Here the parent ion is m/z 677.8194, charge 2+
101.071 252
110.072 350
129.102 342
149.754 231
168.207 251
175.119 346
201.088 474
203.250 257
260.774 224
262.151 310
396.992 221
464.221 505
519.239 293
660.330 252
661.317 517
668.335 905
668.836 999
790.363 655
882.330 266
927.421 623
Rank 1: AEVQHEAQAESR, 0.99
PTMs: none
Calculated mass: 1353.6273 Da
Cleavages seen: 6 of 11
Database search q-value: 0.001
From protein: SH3 domain-containing protein (ASPBRDRAFT_125583, A0A1L9UJS9)
Observed mass: 1353.624 Da
Order not fixed by the main ion series: A1-E2, V3-Q4, A7-E10
Ion assignments: 175.119: y1, 262.151: y2, 661.317: y6, 790.363: y7, 927.421: y8, 464.221: y8^2, 201.088: b2, 519.239: y9-H2O^2, 101.071: immonium Q, 110.072: immonium H

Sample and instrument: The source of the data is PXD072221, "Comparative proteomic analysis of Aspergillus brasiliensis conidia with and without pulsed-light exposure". The sample is from Aspergillus brasiliensis CBS 101740. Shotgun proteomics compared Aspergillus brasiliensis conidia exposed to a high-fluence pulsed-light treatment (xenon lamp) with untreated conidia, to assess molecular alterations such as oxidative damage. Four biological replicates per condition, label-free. The sample: strain: CBS 101740; material: conidia; treatment: untreated control; dose: 0 J/cm2. The protease used was trypsin. MS instrument: Q Exactive HF.